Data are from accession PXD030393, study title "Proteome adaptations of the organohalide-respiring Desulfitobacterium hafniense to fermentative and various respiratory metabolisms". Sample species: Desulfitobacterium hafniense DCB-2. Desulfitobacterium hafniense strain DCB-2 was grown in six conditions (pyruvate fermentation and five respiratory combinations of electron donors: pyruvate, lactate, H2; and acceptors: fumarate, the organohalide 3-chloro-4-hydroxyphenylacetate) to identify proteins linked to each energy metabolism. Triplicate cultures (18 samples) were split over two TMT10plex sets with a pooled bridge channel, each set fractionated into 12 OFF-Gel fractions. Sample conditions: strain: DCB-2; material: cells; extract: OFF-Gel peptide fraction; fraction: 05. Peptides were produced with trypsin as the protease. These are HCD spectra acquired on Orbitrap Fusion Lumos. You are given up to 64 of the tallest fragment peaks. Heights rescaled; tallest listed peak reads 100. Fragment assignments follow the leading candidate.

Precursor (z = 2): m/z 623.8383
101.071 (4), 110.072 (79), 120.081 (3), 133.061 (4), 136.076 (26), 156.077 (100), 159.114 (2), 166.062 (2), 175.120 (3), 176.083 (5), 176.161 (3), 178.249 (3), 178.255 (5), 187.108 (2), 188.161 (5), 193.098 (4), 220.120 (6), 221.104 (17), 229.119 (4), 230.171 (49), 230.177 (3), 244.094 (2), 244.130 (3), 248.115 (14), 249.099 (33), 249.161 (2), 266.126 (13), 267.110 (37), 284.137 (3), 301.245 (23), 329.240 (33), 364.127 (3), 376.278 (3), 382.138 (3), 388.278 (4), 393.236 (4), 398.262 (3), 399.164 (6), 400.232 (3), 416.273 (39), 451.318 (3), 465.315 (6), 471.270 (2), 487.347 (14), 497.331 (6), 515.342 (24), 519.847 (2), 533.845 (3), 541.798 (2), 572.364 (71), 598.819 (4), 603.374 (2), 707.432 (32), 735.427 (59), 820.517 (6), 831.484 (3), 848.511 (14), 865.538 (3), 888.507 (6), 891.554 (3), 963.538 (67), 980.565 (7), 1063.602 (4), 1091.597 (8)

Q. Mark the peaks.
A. imm Q (101.071), imm H (110.072), imm Y (136.076), y1 (156.077), int SV-28 (159.114), int SV (187.108), int LD (229.119), cleaved tag (230.171), int DQ (244.094), int SVG (244.130), y4-17^2 (248.115), y2-18 (266.126), y2-17 (267.110), y2 (284.137), a1 (301.245), b1 (329.240), y3-17 (382.138), a2 (388.278), b2-18 (398.262), y3 (399.164), b2 (416.273), a3 (487.347), b3-18 (497.331), b3 (515.342), b4 (572.364), a5 (707.432), b5 (735.427), a6 (820.517), b6 (848.511), b7 (963.538), a8 (1063.602), b8 (1091.597)

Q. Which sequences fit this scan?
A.
* [TMT6plex]-VSVGYLDQH: 99%

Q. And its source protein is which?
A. ABC transporter related (Dhaf_3134, B8G096), residues 66 to 74.

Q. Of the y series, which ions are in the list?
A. y1, y2 and y3.